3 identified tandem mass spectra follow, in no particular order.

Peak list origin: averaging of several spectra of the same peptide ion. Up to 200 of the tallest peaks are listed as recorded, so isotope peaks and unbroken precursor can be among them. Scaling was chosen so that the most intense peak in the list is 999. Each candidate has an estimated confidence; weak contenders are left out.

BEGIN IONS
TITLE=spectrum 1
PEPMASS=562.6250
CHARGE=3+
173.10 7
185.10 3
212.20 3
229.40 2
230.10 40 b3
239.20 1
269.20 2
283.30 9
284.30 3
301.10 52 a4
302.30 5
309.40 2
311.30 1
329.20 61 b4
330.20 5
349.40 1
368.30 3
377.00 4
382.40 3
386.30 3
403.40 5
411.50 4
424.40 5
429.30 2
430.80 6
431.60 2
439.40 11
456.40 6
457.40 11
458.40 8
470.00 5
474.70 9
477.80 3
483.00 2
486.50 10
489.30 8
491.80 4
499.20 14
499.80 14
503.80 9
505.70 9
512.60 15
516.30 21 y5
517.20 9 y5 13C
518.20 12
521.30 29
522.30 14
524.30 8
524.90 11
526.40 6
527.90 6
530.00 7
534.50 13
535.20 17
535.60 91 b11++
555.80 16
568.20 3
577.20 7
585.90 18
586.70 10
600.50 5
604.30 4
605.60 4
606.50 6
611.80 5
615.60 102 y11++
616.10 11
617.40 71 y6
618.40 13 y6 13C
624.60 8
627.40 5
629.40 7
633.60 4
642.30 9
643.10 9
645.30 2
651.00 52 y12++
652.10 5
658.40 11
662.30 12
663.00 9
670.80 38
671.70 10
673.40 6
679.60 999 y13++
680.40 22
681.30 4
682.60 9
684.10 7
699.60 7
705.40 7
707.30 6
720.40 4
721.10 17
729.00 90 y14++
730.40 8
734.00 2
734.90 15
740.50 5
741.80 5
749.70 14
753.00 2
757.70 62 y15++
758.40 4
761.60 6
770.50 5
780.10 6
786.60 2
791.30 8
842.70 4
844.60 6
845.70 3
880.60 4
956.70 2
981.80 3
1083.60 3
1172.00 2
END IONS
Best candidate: DGGVGAFTHNITLQGAK 0.99
Chemical formula: C73H116N22O24
Theoretical neutral mass: 1684.8533 Da
Matched intensity: 68%

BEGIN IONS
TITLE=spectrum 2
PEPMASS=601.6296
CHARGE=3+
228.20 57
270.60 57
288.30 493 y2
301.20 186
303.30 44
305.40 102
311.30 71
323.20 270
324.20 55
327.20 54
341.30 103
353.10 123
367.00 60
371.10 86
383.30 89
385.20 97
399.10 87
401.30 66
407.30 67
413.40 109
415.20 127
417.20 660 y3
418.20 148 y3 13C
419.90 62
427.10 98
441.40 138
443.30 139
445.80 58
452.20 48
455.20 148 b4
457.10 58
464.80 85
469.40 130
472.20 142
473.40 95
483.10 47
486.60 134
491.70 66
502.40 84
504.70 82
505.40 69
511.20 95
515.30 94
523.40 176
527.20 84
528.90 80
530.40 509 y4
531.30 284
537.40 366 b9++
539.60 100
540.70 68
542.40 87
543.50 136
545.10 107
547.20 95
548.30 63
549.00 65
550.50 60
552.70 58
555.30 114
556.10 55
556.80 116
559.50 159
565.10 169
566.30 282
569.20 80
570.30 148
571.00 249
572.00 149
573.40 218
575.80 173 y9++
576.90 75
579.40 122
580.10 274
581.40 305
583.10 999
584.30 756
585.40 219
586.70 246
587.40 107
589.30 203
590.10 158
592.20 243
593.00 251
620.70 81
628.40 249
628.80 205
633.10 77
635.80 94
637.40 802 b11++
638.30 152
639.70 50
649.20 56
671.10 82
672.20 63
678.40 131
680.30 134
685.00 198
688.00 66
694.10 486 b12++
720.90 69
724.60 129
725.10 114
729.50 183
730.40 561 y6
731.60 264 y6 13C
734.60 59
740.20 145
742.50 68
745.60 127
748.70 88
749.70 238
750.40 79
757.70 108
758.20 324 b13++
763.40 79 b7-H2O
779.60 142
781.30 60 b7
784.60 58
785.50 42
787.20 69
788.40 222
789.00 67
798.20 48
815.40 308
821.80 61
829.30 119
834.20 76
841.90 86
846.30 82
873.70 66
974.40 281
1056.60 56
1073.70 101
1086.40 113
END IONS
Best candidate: HCLTPTQYEEAIELR 0.99
Chemical formula: C78H123N21O26S
Theoretical neutral mass: 1801.8669 Da
Matched intensity: 24%

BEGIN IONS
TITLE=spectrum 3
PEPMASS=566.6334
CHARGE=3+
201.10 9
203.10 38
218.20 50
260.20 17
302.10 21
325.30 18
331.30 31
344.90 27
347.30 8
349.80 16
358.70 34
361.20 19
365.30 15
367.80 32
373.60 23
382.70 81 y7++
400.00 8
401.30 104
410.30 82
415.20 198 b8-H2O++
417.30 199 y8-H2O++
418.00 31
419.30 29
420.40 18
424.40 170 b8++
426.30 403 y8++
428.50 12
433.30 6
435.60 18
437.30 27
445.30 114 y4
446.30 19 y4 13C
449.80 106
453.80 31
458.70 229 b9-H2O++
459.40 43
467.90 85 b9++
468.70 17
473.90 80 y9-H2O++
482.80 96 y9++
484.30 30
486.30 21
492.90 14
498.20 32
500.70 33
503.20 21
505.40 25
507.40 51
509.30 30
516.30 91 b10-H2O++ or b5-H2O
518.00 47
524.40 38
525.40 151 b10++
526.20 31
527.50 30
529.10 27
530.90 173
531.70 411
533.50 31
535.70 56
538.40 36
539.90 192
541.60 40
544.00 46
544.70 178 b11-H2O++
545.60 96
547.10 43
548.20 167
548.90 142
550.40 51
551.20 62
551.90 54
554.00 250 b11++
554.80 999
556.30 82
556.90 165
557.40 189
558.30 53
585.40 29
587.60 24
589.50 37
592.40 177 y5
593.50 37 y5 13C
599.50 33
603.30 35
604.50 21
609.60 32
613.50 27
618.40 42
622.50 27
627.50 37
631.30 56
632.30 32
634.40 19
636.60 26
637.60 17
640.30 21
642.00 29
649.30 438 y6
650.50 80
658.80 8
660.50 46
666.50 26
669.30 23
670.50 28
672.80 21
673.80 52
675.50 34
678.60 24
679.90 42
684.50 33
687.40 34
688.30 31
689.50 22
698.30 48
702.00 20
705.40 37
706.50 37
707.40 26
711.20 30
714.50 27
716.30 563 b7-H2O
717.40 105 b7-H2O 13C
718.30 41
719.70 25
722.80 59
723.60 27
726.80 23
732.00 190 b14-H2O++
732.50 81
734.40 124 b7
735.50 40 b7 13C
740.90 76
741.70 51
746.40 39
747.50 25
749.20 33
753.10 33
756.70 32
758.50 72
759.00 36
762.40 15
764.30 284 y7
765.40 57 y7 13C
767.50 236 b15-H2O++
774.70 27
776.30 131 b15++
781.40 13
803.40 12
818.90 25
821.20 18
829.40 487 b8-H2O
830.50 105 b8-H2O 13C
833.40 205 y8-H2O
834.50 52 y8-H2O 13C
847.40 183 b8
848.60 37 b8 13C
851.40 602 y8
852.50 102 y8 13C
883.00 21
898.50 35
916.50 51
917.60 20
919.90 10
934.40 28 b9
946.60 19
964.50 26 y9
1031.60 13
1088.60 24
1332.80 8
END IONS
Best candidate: EGLHPSLISDGFNLAK 0.99
Chemical formula: C76H120N20O24
Theoretical neutral mass: 1696.8784 Da
Matched intensity: 50%

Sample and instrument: Organism: Schizosaccharomyces pombe. The spectra were recorded with CID fragmentation. Fragments were measured at unit resolution, so match them within 0.5 m/z.